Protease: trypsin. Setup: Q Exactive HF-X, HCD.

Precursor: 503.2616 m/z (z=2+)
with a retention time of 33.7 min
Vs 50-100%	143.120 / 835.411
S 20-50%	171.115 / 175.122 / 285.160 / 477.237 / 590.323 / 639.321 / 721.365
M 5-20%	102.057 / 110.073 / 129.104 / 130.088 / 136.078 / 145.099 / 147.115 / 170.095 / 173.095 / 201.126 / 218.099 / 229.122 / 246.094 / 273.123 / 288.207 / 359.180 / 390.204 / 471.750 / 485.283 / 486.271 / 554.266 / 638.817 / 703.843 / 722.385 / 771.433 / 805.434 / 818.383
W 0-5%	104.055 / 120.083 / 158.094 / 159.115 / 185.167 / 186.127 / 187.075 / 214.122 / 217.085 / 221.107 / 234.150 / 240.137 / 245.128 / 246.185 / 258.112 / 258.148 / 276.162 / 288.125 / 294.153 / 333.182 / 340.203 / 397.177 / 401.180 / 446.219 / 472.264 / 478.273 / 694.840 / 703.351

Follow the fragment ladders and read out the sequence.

Neutral mass 1004.509 Da (precursor m/z 503.2616, 2+).

The y series goes from the C-terminus, and its starting value is water plus a proton (19.018):
y1 147.115: +128.097 = K
y2 276.162: +129.047 = E
y3 333.182: +57.020 = G
y4 390.204: +57.022 = G
y5 477.237: +87.033 = S
y6 590.323: +113.086 = L/I
y7 721.365: +131.042 = M
y8 835.411: +114.046 = N
MH+ exceeds the last y ion by 170.10, corresponding to a gap that fits A + V, or G + L/I (order open)

From a start of one proton (1.007), the b ions read from the N-terminal end:
b2 171.115: +170.108 = a gap that fits A + V, or G + L/I (order open)
b3 285.160: +114.045 = N

These singly charged ions give only part of the sequence: (170.108 Da)NMLSGGEK. Read L as L or I.

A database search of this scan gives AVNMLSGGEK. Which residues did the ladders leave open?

170.108 Da is AV, whose residues add up to 170.106.
Its calculated mass is 1004.496 Da, and the precursor gives 1004.509.

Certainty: confident, 99%
Peak assignments: 147.12 = y1; 276.16 = y2; 333.18 = y3; 390.20 = y4; 477.24 = y5; 590.32 = y6; 721.37 = y7; 835.41 = y8; 171.12 = b2; 285.16 = b3; 129.10 = y1-H2O; 130.09 = y1-NH3; 258.15 = y2-H2O; 703.35 = y7-H2O; 818.38 = y8-NH3; 143.12 = a2; 186.13 = int VN-CO; 187.08 = int GE; 201.13 = int LS; 214.12 = int VN; 218.10 = int NM-CO; 246.09 = int NM; 359.18 = int NML; 102.06 = immonium E; 104.06 = immonium M